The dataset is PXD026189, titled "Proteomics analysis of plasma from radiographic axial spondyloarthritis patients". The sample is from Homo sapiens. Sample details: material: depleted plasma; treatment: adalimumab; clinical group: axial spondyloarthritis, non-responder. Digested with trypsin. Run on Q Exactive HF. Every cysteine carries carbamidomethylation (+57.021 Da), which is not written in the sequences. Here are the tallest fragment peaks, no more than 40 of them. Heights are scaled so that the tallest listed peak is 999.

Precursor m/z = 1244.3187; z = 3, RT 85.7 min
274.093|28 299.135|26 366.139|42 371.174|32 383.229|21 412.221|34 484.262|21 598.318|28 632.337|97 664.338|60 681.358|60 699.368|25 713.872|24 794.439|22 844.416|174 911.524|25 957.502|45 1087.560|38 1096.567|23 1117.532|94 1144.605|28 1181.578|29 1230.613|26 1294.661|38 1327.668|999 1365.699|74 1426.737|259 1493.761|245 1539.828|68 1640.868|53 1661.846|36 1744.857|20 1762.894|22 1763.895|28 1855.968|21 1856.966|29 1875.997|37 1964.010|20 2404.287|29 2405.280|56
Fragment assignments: y12 = 1327.668, y13 = 1426.737, b14 = 1493.761, y8 = 844.416, y6 = 632.337, y10 = 1117.532, b13 = 1365.699, y14 = 1539.828, y12 2+ = 664.338, b23 13C = 2405.280, y15 = 1640.868, y9 = 957.502, b12 = 1294.661, b21-H2O 2+ = 1087.560, b18 = 1875.997, b16 = 1661.846, int(PIC) = 371.174, y17 13C = 1856.966, b23 = 2404.287, b11 = 1181.578, b22-NH3 2+ = 1144.605, int(PATLSQ) = 598.318, b17 13C = 1763.895, y11 = 1230.613, y13 2+ = 713.872, b21 2+ = 1096.567, b17 = 1762.894, int(PATL) = 383.229, int(PICL) = 484.262, y17 = 1855.968
Suggested sequence: STTDNDIALLHLAQPATLSQTIVPICLPDSGLAER, 90%
Elemental formula: C161H268N44O55S | Theoretical neutral mass: 3729.9247 Da | Precursor mass error: +2.6 ppm | Share of listed intensity explained: 90% | From protein: Vitamin K-dependent protein C (PROC, P04070) | Precursor neutral mass: 3729.934 Da | Residues the ladder does not order: S1-H11, P15-A16, S19-Q20, P28-D29, S30-R35